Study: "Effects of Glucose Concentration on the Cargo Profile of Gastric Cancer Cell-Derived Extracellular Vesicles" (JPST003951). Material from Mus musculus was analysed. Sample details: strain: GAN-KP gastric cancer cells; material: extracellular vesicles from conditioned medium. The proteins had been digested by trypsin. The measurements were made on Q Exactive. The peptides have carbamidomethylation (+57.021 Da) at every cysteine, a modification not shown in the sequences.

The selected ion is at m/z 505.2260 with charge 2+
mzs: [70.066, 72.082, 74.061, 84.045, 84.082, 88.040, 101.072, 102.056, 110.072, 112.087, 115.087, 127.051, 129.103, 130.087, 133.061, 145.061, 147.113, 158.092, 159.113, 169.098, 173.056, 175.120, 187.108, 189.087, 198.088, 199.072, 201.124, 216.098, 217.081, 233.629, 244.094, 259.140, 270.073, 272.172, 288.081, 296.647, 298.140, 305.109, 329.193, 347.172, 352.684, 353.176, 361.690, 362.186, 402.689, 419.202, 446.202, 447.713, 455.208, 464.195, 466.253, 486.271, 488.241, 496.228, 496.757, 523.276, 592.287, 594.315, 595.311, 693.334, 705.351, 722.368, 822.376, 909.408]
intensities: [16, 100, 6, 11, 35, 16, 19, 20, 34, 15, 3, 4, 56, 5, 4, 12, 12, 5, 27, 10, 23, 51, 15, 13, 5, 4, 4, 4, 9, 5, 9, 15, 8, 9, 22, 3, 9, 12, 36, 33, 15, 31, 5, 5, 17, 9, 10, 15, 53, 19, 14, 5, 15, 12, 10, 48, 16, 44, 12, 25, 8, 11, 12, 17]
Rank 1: DGDQAGHGPR (0.99)
Monoisotopic mass: 1008.4373 Da | Precursor error: +0.1 ppm | Bonds covered: 9 of 9 | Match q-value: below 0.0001 | Source protein: Ectonucleotide pyrophosphatase/phosphodiesterase family member 1 (Enpp1, P06802) | Position in protein: 4-13 | Order not fixed by the main ion series: none
Fragment ions:
m/z 70.066: immonium P
m/z 84.045: immonium Q-NH3
m/z 88.040: a1
m/z 101.072: immonium Q
m/z 110.072: immonium H
m/z 112.087: immonium R-NH3
m/z 145.061: a2
m/z 158.092: y1-NH3
m/z 173.056: b2
m/z 175.120: y1
m/z 270.073: b3-H2O
m/z 272.172: y2
m/z 288.081: b3
m/z 329.193: y3
m/z 353.176: y7-NH3++
m/z 361.690: y7++
m/z 419.202: y8++
m/z 447.713: y9++
m/z 466.253: y4
m/z 496.228: precursor-H2O++
m/z 523.276: y5
m/z 594.315: y6
m/z 705.351: y7-NH3
m/z 722.368: y7